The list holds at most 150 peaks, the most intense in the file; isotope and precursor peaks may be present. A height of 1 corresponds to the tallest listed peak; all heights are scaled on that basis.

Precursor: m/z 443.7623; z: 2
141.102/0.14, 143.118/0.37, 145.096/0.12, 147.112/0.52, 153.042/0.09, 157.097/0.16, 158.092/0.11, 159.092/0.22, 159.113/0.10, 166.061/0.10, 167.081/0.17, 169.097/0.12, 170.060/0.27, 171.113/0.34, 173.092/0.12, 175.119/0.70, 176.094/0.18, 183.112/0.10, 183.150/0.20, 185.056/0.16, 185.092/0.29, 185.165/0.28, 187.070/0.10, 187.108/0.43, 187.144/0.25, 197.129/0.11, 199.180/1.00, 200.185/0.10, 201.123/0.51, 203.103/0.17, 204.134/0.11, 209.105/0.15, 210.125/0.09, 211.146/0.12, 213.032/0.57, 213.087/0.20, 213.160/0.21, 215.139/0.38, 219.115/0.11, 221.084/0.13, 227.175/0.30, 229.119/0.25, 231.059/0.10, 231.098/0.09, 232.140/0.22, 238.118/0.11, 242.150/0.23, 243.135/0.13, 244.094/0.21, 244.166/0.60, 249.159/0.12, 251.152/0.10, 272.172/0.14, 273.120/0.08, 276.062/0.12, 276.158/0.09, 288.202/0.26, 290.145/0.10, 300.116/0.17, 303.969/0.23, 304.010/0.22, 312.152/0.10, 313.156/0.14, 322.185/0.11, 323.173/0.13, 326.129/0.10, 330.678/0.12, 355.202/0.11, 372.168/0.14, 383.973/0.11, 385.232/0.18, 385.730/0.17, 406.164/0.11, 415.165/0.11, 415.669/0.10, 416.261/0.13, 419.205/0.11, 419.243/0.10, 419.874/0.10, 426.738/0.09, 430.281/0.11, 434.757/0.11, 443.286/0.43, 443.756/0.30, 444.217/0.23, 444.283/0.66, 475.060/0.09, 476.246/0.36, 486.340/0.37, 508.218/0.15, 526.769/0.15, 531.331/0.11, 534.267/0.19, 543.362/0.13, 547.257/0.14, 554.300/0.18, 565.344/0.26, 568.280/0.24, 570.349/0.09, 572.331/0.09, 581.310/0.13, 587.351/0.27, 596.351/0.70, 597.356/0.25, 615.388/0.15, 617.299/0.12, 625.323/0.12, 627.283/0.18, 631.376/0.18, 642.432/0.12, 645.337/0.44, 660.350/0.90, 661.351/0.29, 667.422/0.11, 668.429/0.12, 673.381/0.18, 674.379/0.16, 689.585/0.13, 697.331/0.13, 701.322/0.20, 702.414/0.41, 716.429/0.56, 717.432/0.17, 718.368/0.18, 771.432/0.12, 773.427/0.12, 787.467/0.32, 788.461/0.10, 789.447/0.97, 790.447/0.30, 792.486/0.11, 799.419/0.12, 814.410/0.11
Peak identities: 175.119 y1, 272.172 y2, 419.205 y3, 547.257 y4, 660.350 y5, 330.678 y5++, 773.427 y6, 227.175 b2, 158.092 y1-NH3, 596.351 y5-CH4SO, 199.180 a2, 434.757 prec-H2O++, 200.185 a2 iso1, 597.356 y5-CH4SO iso1, 661.351 y5 iso1
Best match: LILQM[Oxidation]PR, moderate, 80%; or LIIQM[Oxidation]PR, very low, 20%
Mass alone cannot separate the I and L versions.

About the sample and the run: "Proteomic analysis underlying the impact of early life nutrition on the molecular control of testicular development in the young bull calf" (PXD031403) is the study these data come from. The sample material stems from Bos taurus. Sample conditions: material: testes parenchyma. The proteins underwent trypsin digestion. The spectra come from Q Exactive, and fragmentation was by HCD.